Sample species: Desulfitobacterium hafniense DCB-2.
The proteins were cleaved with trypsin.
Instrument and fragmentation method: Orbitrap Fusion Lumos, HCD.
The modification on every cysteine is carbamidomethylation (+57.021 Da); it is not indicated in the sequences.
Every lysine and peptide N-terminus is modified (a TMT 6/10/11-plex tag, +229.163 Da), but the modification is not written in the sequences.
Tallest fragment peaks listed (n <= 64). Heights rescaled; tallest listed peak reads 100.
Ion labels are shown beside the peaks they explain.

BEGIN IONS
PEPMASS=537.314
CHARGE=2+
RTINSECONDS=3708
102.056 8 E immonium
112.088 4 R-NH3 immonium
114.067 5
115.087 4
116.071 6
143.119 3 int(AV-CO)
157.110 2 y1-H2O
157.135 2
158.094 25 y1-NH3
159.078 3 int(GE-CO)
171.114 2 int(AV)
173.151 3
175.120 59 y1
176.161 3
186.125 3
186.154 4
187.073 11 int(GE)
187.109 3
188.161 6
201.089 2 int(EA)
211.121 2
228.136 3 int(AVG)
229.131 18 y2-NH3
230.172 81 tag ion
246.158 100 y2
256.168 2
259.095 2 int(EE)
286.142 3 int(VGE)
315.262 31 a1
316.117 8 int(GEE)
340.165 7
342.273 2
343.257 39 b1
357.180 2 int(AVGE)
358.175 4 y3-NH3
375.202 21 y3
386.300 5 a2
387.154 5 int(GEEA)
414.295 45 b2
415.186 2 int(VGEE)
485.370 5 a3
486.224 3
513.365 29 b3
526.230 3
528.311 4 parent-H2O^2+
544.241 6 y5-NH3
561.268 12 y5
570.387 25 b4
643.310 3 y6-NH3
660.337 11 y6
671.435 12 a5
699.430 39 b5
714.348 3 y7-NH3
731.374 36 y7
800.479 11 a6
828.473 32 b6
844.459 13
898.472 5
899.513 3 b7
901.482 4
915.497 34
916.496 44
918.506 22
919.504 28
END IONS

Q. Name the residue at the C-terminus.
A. Arginine (R).

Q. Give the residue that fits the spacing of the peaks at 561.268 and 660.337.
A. They sit 99.069 apart, and that matches valine (V) (residue mass 99.068).

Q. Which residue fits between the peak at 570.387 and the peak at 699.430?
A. The observed gap, 129.043, agrees with the residue mass of glutamate (E), 129.043.

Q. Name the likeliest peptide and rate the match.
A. IAVGEEAR, secure, 99%

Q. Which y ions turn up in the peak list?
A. y1, y2, y3, y5, y6 and y7.